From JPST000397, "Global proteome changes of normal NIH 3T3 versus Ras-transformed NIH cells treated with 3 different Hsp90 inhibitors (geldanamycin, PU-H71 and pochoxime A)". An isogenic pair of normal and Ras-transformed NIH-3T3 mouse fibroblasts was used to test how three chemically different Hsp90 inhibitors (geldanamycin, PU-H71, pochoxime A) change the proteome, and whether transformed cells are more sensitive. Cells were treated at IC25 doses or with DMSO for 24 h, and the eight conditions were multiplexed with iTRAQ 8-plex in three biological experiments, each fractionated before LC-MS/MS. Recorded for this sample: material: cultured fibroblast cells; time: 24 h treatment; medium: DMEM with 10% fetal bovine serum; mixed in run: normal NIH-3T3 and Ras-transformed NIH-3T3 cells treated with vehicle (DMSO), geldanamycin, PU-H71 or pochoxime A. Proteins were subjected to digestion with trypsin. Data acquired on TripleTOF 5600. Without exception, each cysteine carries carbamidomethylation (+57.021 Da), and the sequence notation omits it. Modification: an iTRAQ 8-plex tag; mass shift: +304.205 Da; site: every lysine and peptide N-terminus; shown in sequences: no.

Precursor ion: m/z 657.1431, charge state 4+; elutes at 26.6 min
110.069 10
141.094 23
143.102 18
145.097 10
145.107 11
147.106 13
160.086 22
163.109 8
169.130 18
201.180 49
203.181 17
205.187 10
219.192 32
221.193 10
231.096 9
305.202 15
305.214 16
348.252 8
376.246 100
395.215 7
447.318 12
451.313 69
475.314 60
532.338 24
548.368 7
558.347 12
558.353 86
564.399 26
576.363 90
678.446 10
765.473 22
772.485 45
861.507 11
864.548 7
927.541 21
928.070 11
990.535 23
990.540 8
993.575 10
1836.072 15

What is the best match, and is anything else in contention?
AVTPVPTKTEEVSNLK
P(correct): 0.99

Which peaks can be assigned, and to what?
376.246 b1
576.363 b3
558.353 b3-H2O
451.313 y1
475.314 b2
772.485 b5
564.399 y2
990.535 int. PTKTEE
765.473 y4
927.541 y11 2+
305.214 whole tag
1836.072 y11-H2O
447.318 a2
678.446 y3
993.575 y6
231.096 int. TE
348.252 a1
864.548 y5
548.368 a3

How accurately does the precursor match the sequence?
Calculated m/z 657.1452 implies an error of -3.2 ppm.

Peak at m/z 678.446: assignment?
The signal at m/z 678.446 corresponds to y3, namely the last 3 residues (NLK), charge 1+.

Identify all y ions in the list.
y1, y2, y3, y4, y5, y6 and y11.